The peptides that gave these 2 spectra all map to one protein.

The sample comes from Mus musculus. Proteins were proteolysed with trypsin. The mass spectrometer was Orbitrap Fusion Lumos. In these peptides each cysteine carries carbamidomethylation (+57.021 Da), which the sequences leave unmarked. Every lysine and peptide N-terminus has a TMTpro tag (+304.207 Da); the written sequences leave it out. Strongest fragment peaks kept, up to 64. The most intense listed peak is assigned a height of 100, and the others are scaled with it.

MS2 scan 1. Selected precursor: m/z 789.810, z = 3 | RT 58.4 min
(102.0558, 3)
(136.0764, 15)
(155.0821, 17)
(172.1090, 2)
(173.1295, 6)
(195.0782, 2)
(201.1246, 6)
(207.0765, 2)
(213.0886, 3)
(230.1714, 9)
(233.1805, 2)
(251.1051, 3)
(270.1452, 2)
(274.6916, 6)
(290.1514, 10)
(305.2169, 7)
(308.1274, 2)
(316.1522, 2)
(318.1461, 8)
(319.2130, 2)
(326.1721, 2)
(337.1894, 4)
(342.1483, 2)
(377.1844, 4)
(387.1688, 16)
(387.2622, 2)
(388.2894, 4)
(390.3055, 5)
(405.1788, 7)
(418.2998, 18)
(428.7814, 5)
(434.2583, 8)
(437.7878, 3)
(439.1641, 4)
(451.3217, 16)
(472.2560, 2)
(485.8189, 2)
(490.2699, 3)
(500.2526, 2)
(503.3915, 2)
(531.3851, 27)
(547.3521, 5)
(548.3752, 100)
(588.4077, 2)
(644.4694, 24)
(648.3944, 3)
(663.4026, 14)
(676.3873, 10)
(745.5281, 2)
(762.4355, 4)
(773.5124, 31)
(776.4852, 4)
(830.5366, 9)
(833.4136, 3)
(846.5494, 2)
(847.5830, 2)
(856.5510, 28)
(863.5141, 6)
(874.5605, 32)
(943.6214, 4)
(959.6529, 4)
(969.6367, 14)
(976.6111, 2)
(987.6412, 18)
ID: LLLETLPGYSLSLDPK - 0.99
Peak assignments: y2 548.3752, b5 874.5605, b4 773.5124, b5-H2O 856.5510, b2 531.3851, b3 644.4694, b1 418.2998, b6 987.6412, internal PG 155.0821, y1 451.3217, Y immonium 136.0764, b6-H2O 969.6367, y3 663.4026, internal PGY 318.1461, intact tag 305.2169, internal PGYS 405.1788, y2^2 274.6916, y5 863.5141, internal SL-CO 173.1295, internal SL 201.1246, a1 390.3055, a6 959.6529, y4 776.4852, E immonium 102.0558, internal YS 251.1051, internal DP 213.0886, internal GYS 308.1274, internal LDP 326.1721, internal SLD 316.1522, a2 503.3915, y6 976.6111

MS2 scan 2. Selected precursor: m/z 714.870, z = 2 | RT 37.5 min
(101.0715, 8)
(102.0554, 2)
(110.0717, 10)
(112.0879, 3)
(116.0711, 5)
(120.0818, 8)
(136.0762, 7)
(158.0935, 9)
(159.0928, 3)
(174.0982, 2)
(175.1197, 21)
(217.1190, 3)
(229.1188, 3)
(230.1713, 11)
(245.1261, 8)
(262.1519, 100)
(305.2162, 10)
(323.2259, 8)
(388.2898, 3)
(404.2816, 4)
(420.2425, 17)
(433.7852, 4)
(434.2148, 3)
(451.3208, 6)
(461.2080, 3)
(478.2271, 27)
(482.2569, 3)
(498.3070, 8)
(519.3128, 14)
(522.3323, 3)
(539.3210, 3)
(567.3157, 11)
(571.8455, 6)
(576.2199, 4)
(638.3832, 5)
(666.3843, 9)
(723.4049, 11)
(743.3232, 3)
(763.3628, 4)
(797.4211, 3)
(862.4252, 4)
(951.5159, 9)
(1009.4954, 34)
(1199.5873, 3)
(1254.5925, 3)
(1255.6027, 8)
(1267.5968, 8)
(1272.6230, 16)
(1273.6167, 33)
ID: DFVGLDTDSR - 0.99
Peak assignments: y2 262.1519, y9 1009.4954, y4 478.2271, y1 175.1197, b1 420.2425, b4 723.4049, b2 567.3157, intact tag 305.2162, b3 666.3843, y1-NH3 158.0935, b6 951.5159, F immonium 120.0818, y2-NH3 245.1261, a3 638.3832, y5-NH3 576.2199, y7 763.3628, y8 862.4252, a2 539.3210, R-NH3 immonium 112.0879, internal LD 229.1188, y4-NH3 461.2080

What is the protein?
Trafficking protein particle complex subunit 9 (Trappc9, Q3U0M1).

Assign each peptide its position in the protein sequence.
DFVGLDTDSR (186-195), LLLETLPGYSLSLDPK (431-446).

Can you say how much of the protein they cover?
2% coverage, from 26 of 1148 residues.